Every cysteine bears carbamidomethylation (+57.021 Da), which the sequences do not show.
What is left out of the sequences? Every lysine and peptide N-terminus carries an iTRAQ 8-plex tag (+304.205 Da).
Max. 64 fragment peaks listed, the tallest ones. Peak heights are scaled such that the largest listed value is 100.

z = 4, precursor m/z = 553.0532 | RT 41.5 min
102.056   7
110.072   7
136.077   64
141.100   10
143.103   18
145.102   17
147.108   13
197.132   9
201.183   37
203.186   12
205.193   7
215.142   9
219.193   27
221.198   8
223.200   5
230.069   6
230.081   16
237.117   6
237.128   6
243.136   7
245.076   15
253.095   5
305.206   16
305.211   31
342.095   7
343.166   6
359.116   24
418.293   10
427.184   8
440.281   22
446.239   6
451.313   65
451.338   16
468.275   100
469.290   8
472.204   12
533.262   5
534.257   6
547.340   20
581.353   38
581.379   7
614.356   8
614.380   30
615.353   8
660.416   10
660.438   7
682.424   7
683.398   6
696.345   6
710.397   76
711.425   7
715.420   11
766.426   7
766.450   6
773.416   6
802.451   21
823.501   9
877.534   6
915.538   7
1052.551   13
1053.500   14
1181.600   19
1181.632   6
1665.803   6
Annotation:
136.077 → immonium Y
245.076 → internal DE
305.211 → intact tag
359.116 → internal NDE
440.281 → a1
451.313 → y1
468.275 → b1
581.353 → b2
614.380 → y2
710.397 → b3
715.420 → y3
802.451 → y4
823.501 → b4
915.538 → y5
1052.551 → b6
1181.600 → b7
First choice: YLEINDEILSTYK
Match probability: 99%
PTMs: only the fixed ones
Precursor error: -13.7 ppm
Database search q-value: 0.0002
Protein: Pyrophosphate--fructose 6-phosphate 1-phosphotransferase subunit alpha (PFP-ALPHA, A0A445B0R4)
Location: 171-183
Species: Arachis hypogaea
Measured neutral mass: 2208.184 Da

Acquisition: Taxon: Arachis hypogaea. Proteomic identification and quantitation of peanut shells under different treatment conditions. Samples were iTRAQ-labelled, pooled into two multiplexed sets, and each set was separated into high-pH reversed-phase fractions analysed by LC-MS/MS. The sample: run type: fraction series; material: shell; extract: high-pH reversed-phase peptide fraction; itraq channels: mixed treatment conditions. Protease used: trypsin. The spectra were recorded on TripleTOF 5600.